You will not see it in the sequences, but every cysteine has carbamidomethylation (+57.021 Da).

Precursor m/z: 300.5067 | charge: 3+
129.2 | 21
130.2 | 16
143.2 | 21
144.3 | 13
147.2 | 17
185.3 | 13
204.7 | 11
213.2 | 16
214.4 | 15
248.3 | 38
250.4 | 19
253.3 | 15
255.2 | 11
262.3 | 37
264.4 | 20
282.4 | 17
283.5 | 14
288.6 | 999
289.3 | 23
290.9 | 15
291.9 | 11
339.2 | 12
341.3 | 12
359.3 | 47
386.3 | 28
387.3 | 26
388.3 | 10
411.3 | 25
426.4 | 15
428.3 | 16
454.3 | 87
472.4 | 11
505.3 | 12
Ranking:
1. ERAPSALR 0.80
Measured neutral mass: 898.498 Da
Fragment annotation: 262.3 b5-H2O^2, 288.6 y2, 359.3 y3, 454.3 b4

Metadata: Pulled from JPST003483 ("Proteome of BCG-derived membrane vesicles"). Derived from Mycobacterium tuberculosis variant bovis BCG. The proteomes of membrane vesicles (extracellular vesicles) from Mycobacterium bovis BCG were compared between two culture conditions: static culture in Sauton's medium, used for vaccine production, and planktonic culture in Mueller-Hinton II broth. Two samples came from each condition. Conditions of this sample: strain: BCG; material: membrane vesicles; extract: SDS-PAGE in-gel tryptic digest. The digestion used trypsin. The instrument used was LTQ Orbitrap Velos Pro. Low-resolution MS/MS; allow 0.5 m/z on fragment masses.